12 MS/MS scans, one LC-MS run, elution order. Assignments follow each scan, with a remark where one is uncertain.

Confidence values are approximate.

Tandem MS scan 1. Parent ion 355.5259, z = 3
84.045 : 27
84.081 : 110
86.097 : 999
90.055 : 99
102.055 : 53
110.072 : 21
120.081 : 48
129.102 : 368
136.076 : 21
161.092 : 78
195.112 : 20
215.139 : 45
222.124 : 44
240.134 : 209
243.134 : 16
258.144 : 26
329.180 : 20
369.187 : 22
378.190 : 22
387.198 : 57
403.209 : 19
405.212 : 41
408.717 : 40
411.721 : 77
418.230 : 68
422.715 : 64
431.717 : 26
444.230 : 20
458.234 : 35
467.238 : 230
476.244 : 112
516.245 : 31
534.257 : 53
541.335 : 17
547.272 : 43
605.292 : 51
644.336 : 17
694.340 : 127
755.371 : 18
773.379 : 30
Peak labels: 86.097 L/I immonium, 467.238 y8-H2O++, 240.134 internal EK-H2O, 694.340 y6+, 476.244 y8++, 84.081 K-NH3 immonium, 90.055 y1+, 161.092 y2+, 411.721 y7++, 418.230 y4+, 534.257 internal EKFE, 102.055 E immonium, 120.081 F immonium, 215.139 a2+, 547.272 y5+, 405.212 internal EKF, 84.045 E-H2O immonium, 258.144 internal EK, 444.230 b7-NH3++, 329.180 internal KEA, 403.209 y7-NH3++, 243.134 b2+
Match: IEKFEKEAA (firm, 99%)
Share of listed intensity explained: 74%; Backbone bonds with an ion: 7 of 8; Residues the ladder does not order: K6-E7

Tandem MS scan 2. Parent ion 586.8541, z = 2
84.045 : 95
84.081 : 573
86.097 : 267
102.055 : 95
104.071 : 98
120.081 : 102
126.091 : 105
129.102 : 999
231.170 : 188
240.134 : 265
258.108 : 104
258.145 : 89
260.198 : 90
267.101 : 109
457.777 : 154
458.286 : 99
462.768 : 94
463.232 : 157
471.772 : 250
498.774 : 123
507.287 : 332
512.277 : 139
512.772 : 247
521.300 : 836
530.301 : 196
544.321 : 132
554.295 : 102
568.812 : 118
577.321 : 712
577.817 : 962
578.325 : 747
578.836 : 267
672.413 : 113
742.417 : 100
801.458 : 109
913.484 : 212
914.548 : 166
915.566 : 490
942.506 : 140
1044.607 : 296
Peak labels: 521.300 b9++, 84.081 K-NH3 immonium, 915.566 y8+, 1044.607 y9+, 86.097 L/I immonium, 240.134 b2-H2O+, 471.772 b8++, 231.170 y2+, 458.286 y8++, 84.045 E-H2O immonium, 102.055 E immonium, 462.768 b8-H2O++, 258.145 b2+
Match: KETEARKVVL (good, 90%)
Share of listed intensity explained: 35%; Backbone bonds with an ion: 4 of 9; Residues the ladder does not order: T3-V8
Likely interfering peptide: QELEKQRQL, 2+, precursor 586.33. Ions: 258.108 b2+, 544.321 y4+, 672.413 y5+, 801.458 y6+, 914.548 y7+

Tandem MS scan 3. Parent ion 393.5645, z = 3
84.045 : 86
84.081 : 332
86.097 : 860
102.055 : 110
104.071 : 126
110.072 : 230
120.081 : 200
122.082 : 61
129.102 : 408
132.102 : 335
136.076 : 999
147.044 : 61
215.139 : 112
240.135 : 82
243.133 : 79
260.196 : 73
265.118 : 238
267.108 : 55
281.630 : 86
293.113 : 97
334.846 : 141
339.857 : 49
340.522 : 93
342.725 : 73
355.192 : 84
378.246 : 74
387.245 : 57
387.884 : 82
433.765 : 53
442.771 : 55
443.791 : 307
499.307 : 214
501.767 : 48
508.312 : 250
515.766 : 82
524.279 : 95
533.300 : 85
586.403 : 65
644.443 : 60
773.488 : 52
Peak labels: 136.076 Y immonium, 86.097 L/I immonium, 132.102 y1+, 84.081 K-NH3 immonium, 443.791 y7++, 508.312 y8++, 265.118 a2+, 499.307 y8-H2O++, 215.139 internal EL-CO, 102.055 E immonium, 293.113 b2+, 84.045 E-H2O immonium, 387.884 p-NH3+++, 243.133 internal EL, 378.246 y6-H2O++, 260.196 y2+, 644.443 y5+, 387.245 y6++, 773.488 y6+
Match: YELEKQKKL (firm, 99%)
Share of listed intensity explained: 66%; Backbone bonds with an ion: 6 of 8; Residues the ladder does not order: K5-K7

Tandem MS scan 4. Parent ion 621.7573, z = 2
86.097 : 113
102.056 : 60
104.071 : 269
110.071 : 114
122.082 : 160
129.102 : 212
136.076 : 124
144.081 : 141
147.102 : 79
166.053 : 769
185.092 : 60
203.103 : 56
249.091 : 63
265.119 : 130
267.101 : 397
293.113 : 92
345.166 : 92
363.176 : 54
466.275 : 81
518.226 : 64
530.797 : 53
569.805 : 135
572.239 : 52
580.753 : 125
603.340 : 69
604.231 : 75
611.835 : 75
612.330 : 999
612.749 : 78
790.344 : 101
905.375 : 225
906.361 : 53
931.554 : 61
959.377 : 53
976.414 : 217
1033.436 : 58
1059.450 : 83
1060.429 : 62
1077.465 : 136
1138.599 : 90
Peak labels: 166.053 y1+, 267.101 y2+, 905.375 b7+, 976.414 b8+, 1077.465 b9+, 790.344 b6+, 1059.450 b9-H2O+, 612.749 p-H2O++, 249.091 y2-H2O+, 1060.429 b9-NH3+, 102.056 E immonium, 203.103 y2-CH4SO+, 959.377 b8-NH3+
Match: QERNFDDATM(ox) (good, 90%)
Share of listed intensity explained: 39%; Backbone bonds with an ion: 4 of 9; Residues the ladder does not order: Q1-D6

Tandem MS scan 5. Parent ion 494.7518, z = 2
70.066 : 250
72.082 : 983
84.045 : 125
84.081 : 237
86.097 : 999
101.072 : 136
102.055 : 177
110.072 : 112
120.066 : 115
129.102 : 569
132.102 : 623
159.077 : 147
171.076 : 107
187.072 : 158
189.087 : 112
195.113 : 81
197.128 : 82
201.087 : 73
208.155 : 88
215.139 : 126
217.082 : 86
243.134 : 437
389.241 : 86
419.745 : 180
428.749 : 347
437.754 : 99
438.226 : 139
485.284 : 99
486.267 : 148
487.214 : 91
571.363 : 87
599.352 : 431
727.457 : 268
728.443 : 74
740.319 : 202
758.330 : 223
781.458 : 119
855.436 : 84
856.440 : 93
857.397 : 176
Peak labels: 86.097 L/I immonium, 72.082 V immonium, 132.102 y1+, 70.066 P immonium, 84.081 K-NH3 immonium, 758.330 b7+, 740.319 b7-H2O+, 102.055 E immonium, 857.397 b8+, 84.045 E-H2O immonium, 487.214 b4+
Match: KENDPSSVL (good, 85%)
Share of listed intensity explained: 47%; Backbone bonds with an ion: 3 of 8; Residues the ladder does not order: K1-D4, P5-S7

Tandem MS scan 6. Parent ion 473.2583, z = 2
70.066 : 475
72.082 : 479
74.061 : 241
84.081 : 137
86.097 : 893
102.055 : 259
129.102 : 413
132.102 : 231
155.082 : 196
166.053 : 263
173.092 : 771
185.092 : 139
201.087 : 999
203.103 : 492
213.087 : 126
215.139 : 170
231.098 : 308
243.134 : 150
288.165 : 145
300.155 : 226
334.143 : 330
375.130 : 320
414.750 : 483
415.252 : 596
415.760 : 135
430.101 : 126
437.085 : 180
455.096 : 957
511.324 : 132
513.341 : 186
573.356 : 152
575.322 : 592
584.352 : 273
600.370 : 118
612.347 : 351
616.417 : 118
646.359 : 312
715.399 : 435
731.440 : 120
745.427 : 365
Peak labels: 201.087 b2+, 86.097 L/I immonium, 173.092 a2+, 575.322 y5+, 72.082 V immonium, 70.066 P immonium, 745.427 y7+, 646.359 y6+, 102.055 E immonium, 300.155 b3+, 288.165 y5++, 84.081 K-NH3 immonium, 511.324 y5-CH4SO+
Match: AEVAPM(ox)LKA (good, 90%)
Share of listed intensity explained: 43%; Backbone bonds with an ion: 3 of 8; Residues the ladder does not order: A1-E2, P5-A9

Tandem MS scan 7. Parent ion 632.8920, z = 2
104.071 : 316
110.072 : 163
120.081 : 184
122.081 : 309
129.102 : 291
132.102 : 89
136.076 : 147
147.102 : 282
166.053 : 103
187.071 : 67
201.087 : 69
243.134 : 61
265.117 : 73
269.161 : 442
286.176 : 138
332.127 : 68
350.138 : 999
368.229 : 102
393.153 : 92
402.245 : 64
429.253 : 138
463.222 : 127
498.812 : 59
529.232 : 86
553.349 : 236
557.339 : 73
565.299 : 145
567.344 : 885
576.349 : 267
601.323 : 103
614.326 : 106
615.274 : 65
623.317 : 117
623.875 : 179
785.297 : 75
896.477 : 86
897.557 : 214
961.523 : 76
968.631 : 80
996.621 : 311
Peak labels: 567.344 b9++, 269.161 y2+, 996.621 b8+, 897.557 b7+, 110.072 H immonium, 368.229 y3+, 132.102 y1+, 968.631 a8+, 498.812 b8++
Match: REKKILEVHI (good, 90%)
Share of listed intensity explained: 31%; Backbone bonds with an ion: 3 of 9; Residues the ladder does not order: R1-E7

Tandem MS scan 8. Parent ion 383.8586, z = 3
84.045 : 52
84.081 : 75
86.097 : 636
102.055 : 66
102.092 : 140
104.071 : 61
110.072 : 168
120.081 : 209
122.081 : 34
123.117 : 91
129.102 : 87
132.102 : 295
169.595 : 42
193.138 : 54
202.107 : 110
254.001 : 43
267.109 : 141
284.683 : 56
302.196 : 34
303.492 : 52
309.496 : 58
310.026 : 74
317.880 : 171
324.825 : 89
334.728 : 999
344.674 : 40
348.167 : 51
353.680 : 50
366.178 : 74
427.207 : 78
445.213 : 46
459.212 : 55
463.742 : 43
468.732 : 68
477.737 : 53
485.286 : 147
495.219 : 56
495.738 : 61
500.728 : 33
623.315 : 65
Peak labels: 86.097 L/I immonium, 132.102 y1+, 120.081 F immonium, 110.072 H immonium, 267.109 b2+, 84.081 K-NH3 immonium, 366.178 b3+, 102.055 E immonium, 623.315 b5+, 495.219 b4+, 459.212 b7++, 84.045 E-H2O immonium, 348.167 b3-H2O+, 500.728 b8-H2O++
Match: HEVEKM(ox)FTL (firm, 99%)
Share of listed intensity explained: 42%; Backbone bonds with an ion: 6 of 8; Residues the ladder does not order: H1-E2, M6-F7

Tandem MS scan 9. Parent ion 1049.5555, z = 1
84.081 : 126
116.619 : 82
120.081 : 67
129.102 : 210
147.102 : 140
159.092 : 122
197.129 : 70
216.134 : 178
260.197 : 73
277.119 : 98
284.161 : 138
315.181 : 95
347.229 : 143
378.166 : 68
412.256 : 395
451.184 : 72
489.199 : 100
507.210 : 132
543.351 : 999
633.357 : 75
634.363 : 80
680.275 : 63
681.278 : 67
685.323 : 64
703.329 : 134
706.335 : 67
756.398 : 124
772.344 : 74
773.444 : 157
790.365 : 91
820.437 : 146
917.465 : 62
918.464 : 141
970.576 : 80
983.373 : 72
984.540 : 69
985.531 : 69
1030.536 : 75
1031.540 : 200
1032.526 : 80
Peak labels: 543.351 y5+, 412.256 internal PVSK, 1031.540 p-H2O+, 216.134 internal SK, 773.444 y7+, 347.229 y3+, 918.464 b8+, 284.161 internal PVS, 703.329 b6+, 507.210 b4+, 84.081 K-NH3 immonium, 489.199 b4-H2O+, 277.119 b2+, 790.365 b7+, 1032.526 p-NH3+, 772.344 b7-H2O+, 260.197 y2+, 197.129 internal PV, 378.166 b3+, 120.081 F immonium, 685.323 b6-H2O+
Match: FETEPVSKL (firm, 99%)
Share of listed intensity explained: 67%; Backbone bonds with an ion: 6 of 8; Residues the ladder does not order: F1-E2, P5-V6

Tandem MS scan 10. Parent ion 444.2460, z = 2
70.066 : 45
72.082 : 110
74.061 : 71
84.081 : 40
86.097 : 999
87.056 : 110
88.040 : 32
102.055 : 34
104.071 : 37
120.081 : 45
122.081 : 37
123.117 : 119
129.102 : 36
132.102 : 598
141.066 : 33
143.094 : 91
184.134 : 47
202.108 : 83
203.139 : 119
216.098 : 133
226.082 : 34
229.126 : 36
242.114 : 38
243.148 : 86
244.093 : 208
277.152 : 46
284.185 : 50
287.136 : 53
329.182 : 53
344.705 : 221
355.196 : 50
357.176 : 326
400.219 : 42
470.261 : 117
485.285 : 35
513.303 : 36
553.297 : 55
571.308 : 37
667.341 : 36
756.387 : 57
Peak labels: 86.097 L/I immonium, 132.102 y1+, 357.176 b3+, 244.093 b2+, 216.098 a2+, 203.139 y2+, 470.261 b4+, 87.056 a1+, 74.061 T immonium, 756.387 b7+, 553.297 b5-H2O+, 329.182 a3+, 287.136 internal TNA, 400.219 y4-H2O+, 571.308 b5+, 513.303 y5-H2O+, 667.341 b6-H2O+, 226.082 b2-H2O+, 102.055 E immonium
Match: NELITNAL (firm, 99%)
Share of listed intensity explained: 70%; Backbone bonds with an ion: 6 of 7; Residues the ladder does not order: N1-E2

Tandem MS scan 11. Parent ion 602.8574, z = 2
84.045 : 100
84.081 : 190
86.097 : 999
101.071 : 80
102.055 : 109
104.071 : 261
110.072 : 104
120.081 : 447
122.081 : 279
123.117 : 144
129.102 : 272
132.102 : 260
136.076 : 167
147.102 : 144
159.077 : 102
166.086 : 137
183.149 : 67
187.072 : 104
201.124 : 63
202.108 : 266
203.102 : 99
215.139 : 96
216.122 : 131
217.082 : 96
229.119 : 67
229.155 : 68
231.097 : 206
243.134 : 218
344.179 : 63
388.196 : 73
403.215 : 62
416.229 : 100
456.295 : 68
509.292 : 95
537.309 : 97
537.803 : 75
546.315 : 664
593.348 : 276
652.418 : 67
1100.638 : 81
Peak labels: 86.097 L/I immonium, 132.102 y1+, 136.076 Y immonium, 102.055 E immonium, 84.045 E-H2O immonium, 537.309 b8++
Match: REEYLLLRL (tentative, 40%)

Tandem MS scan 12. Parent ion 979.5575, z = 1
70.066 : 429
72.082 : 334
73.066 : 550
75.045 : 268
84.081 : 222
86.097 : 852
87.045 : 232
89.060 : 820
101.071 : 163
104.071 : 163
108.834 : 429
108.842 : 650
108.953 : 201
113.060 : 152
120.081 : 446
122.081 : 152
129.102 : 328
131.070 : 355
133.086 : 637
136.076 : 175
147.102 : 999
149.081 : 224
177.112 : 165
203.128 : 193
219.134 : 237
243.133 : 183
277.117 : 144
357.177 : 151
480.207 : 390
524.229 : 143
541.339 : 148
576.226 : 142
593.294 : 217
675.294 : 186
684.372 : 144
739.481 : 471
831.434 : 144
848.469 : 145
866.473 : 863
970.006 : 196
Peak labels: 86.097 L/I immonium, 739.481 y7+, 70.066 P immonium, 480.207 b5+, 72.082 V immonium, 593.294 b6+, 101.071 Q immonium, 848.469 b8+, 831.434 b8-NH3+
Match: (pyro)-QEAPALVRL (firm, 98%)
Share of listed intensity explained: 24%; Backbone bonds with an ion: 4 of 8; Residues the ladder does not order: Q1-E2, A3-A5, V7-R8

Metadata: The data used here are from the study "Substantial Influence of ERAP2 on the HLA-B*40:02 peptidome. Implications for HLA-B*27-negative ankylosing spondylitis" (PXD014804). Material from Homo sapiens was analysed. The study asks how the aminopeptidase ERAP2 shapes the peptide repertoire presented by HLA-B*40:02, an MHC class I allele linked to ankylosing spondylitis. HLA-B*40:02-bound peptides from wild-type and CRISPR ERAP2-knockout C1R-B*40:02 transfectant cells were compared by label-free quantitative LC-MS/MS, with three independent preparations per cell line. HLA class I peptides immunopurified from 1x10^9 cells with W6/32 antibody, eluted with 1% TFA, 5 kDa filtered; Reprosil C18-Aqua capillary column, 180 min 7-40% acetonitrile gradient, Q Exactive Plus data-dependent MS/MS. Sample details: strain: HMy2.C1R transfected with HLA-B*40:02; material: B lymphoblastoid cells; extract: HLA class I-bound peptides (W6/32 immunoaffinity, acid elution). Undigested sample; no protease applied. Spectra were acquired by HCD fragmentation.